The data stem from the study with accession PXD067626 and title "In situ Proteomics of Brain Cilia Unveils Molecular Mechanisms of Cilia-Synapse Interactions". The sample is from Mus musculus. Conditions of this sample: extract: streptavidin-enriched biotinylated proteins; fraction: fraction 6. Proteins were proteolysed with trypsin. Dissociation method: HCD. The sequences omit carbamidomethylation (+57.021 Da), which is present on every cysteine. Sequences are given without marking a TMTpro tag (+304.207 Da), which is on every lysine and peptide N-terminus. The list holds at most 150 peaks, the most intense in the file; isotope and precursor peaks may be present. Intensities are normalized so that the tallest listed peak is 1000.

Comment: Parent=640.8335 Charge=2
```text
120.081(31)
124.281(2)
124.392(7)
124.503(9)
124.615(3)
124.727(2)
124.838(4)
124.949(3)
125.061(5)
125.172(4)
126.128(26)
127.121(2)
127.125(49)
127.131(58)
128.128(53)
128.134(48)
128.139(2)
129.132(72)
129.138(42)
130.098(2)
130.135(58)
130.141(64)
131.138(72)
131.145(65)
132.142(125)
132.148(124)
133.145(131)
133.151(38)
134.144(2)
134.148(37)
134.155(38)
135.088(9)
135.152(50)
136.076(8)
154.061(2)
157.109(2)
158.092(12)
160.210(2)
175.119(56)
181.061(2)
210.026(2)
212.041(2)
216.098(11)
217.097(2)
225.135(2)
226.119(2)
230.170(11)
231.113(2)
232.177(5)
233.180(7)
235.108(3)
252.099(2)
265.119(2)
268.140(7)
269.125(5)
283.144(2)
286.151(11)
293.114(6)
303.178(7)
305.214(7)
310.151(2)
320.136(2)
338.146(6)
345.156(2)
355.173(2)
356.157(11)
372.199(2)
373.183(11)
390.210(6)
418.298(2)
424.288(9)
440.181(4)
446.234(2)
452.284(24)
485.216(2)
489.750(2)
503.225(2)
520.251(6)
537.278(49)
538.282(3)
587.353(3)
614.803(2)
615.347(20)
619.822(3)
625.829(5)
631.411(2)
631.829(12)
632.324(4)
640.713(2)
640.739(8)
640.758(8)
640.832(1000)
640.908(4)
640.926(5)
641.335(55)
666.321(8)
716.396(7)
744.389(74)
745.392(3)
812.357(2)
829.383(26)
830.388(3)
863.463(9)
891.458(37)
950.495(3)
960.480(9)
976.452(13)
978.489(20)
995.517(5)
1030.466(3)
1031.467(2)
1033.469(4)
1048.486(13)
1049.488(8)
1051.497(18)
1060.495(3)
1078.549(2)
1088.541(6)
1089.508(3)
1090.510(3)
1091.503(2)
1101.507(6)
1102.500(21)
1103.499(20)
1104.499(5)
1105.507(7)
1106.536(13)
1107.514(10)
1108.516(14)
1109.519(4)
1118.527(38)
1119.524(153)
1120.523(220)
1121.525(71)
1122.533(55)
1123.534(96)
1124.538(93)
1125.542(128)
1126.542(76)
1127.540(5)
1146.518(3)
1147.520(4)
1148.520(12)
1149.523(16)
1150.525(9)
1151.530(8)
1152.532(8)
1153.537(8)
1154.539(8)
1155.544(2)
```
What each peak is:
120.081,imm(F)
126.128,reporter
127.121,reporter
127.125,reporter
127.131,reporter
128.128,reporter
128.134,reporter
128.139,reporter
129.132,reporter
129.138,reporter
130.135,reporter
130.141,reporter
131.138,reporter
131.145,reporter
132.142,reporter
132.148,reporter
133.145,reporter
133.151,reporter
134.144,reporter
134.148,reporter
134.155,reporter
135.152,reporter
136.076,imm(Y)
157.109,y1-H2O
158.092,y1-NH3
175.119,y1
286.151,y2-NH3
303.178,y2
305.214,tag ion
372.199,y3-H2O
373.183,y3-NH3
390.210,y3
424.288,a1
440.181,int YEF
452.284,b1
520.251,y4-NH3
537.278,y4
538.282,y4 13C
587.353,a2
615.347,b2
631.829,p-H2O(2+)
640.832,p(2+)
641.335,p(2+) 13C
666.321,y5
716.396,a3
744.389,b3
745.392,b3 13C
812.357,y6-NH3
829.383,y6
830.388,y6 13C
863.463,a4
891.458,b4
950.495,a5
960.480,b5-H2O
978.489,b5
1088.541,b6-H2O
Best hit: FYEFSQR (confidence 0.99)
Modified residues: only the fixed ones
Mass error: +0.2 ppm
Backbone bonds with an ion: 6 of 6
Source protein: CYFIP-related Rac1 interactor B (Cyrib, Q921M7)
Protein's organism: Mus musculus
Measured neutral mass: 1279.652 Da